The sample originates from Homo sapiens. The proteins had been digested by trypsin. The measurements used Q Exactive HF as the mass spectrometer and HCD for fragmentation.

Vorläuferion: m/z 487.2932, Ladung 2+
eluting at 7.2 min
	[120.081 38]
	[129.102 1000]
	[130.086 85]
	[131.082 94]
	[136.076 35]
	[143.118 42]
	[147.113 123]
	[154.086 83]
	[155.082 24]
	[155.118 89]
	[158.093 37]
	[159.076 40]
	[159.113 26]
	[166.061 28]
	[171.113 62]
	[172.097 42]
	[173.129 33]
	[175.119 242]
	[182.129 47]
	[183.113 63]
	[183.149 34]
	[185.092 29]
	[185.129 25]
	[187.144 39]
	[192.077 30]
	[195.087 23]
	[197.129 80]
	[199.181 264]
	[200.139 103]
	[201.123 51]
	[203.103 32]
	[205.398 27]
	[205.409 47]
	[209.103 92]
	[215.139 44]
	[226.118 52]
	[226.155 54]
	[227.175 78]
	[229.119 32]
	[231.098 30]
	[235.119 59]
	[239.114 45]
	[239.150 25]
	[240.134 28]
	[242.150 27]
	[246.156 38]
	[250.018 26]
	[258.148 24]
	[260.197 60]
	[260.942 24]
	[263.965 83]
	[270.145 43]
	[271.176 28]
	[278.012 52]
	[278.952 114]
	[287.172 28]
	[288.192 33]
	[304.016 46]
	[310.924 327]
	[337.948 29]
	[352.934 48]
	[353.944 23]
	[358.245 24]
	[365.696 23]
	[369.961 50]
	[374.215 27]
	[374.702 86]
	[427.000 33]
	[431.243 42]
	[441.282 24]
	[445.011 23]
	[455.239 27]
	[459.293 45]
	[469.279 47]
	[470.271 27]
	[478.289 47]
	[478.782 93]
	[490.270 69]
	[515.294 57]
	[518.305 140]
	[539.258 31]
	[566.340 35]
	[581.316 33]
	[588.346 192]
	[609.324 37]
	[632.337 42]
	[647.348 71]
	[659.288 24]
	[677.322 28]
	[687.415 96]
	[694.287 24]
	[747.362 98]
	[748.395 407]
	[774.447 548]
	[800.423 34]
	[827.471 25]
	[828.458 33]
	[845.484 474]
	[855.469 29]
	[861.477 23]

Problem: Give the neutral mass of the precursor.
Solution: Result 972.572 Da; calc: (m/z − 1.00728) × 2.

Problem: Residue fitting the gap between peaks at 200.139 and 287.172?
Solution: The match is serine (S): gap 87.033, residue mass 87.032.

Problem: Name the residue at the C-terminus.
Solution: R, arginine.

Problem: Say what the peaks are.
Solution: 175.12 = y1+ +R, 246.16 = y2+ +A, 374.22 = y3+ +Q, 588.35 = y5+ +TI, 687.42 = y6+ +V, 774.45 = y7+ +S, 845.48 = y8+ +A, 200.14 = b2+ +KA, 287.17 = b3+ +S, 158.09 = y1-NH3+, 470.27 = y4-NH3+, 827.47 = y8-H2O+, 828.46 = y8-NH3+, 182.13 = b2-H2O+, 183.11 = b2-NH3+, 270.15 = b3-NH3+, 469.28 = b5-H2O+, 478.29 = p-H2O++, 478.78 = p-NH3++

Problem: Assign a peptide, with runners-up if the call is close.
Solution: KASVTIQAR (high)

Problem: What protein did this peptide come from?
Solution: Coiled-coil domain-containing protein 6 (CCDC6, Q16204), residues 96 to 104.

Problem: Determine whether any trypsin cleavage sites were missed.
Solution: No cut occurred after K1, so the count is 1.

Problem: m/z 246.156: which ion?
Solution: m/z 246.156 corresponds to y2+, i.e. the last 2 residues (AR), charge 1+.

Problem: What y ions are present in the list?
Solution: y1, y2, y3, y5, y6, y7 and y8.